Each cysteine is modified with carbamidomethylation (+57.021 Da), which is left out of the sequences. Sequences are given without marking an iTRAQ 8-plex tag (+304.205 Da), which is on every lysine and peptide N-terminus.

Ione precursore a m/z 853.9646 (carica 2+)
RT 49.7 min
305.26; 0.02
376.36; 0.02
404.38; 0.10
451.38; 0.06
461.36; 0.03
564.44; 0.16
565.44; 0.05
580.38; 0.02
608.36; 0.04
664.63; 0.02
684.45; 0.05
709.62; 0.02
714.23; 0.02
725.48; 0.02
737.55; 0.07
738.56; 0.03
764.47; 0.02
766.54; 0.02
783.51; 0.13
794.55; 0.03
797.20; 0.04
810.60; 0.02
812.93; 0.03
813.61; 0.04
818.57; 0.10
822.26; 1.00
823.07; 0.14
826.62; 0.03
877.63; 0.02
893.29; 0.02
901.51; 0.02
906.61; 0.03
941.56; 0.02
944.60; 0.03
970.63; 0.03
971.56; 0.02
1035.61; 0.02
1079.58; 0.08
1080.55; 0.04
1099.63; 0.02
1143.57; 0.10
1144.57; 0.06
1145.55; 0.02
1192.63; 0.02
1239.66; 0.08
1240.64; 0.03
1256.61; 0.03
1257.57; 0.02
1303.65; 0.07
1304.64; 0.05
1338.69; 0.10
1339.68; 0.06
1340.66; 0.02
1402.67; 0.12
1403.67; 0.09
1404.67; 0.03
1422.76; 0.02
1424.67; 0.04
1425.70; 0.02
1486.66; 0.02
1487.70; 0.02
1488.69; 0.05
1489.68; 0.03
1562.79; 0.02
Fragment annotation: 376.36 -> a1, 404.38 -> b1, 451.38 -> y1, 461.36 -> b2, 564.44 -> y2, 565.44 -> y2 iso1, 580.38 -> a3, 608.36 -> b3, 737.55 -> b4, 738.56 -> b4 iso1, 766.54 -> y4, 794.55 -> b5, 941.56 -> b6, 970.63 -> y6, 971.56 -> y6 iso1, 1143.57 -> b8, 1144.57 -> b8 iso1, 1239.66 -> b9-NH3, 1240.64 -> b9-NH3 iso1, 1256.61 -> b9, 1257.57 -> b9 iso1, 1303.65 -> y9, 1304.64 -> y9 iso1
Peptide: VGFEGM(ox)SDLK
Reliability: confident
Other candidates: none
Mods: oxidation on M6
Share of listed intensity explained: 30%
Bonds covered: 8 of 9
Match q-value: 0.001
Precursor neutral mass: 1705.915 Da
Order not fixed by the main ion series: S7-D8

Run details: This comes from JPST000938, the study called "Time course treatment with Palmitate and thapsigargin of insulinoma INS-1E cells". Taxonomy: Rattus rattus. Enzyme used for proteolysis: trypsin. Mass spectrometer LTQ Orbitrap Velos, fragmentation CID. Fragments were measured at unit resolution, so match them within 0.5 m/z.